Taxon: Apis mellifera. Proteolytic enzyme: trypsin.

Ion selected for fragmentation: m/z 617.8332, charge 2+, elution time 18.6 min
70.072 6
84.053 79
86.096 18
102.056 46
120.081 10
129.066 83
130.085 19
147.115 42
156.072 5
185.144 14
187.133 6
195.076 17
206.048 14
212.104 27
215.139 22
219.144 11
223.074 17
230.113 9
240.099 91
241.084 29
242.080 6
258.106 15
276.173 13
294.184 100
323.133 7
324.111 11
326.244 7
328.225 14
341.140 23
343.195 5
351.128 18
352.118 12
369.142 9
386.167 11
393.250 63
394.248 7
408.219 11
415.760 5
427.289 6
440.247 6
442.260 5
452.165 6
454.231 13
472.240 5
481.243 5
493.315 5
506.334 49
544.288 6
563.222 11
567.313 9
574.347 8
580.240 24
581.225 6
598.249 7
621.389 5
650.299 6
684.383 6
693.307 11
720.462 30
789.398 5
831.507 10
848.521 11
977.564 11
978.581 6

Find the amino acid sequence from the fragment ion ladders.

Precursor m/z 617.8332, charge 2+, neutral mass 1233.652 Da.

y series | from C-terminus | start H2O + H+ (19.018):
y1 147.115: +128.097 = K
y2 294.184: +147.069 = F
y3 393.250: +99.066 = V
y4 506.334: +113.084 = L/I
y6 720.462: +214.128 = possibly L/I + T (order not shown)
y7 848.521: +128.059 = Q
y8 977.564: +129.043 = E
Between the last y ion and the whole peptide (MH+): 257.10 = possibly E + Q (order not shown)

These steps get as far as (257.10 Da)EQ(214.128 Da)LVFK, leaving the gaps open. Mass does not tell L from I, so L stands for either.

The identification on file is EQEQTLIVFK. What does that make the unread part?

- EQ: calculated 257.101, observed 257.10
- TL: calculated 214.132, observed 214.128
Its calculated mass is 1233.661 Da, and the precursor gives 1233.652.

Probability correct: 99%
Annotated peaks: 294.184 [y2] | 240.099 [b2-H2O] | 393.250 [y3] | 506.334 [y4] | 102.056 [a1] | 147.115 [y1] | 720.462 [y6] | 241.084 [b2-NH3] | 215.139 [int. TL] | 130.085 [y1-NH3] | 86.096 [immonium L/I] | 258.106 [b2] | 328.225 [int. TLI] | 276.173 [y2-H2O] | 386.167 [int. QEQ] | 848.521 [y7] | 977.564 [y8] | 120.081 [immonium F] | 831.507 [y7-NH3] | 369.142 [b3-H2O] | 230.113 [a2] | 598.249 [b5-H2O] | 394.248 [y3 iso1] | 326.244 [int. LIV] | 427.289 [int. TLIV] | 978.581 [y8 iso1] | 343.195 [int. QTL] | 472.240 [int. EQTL] | 415.760 [y7-H2O++]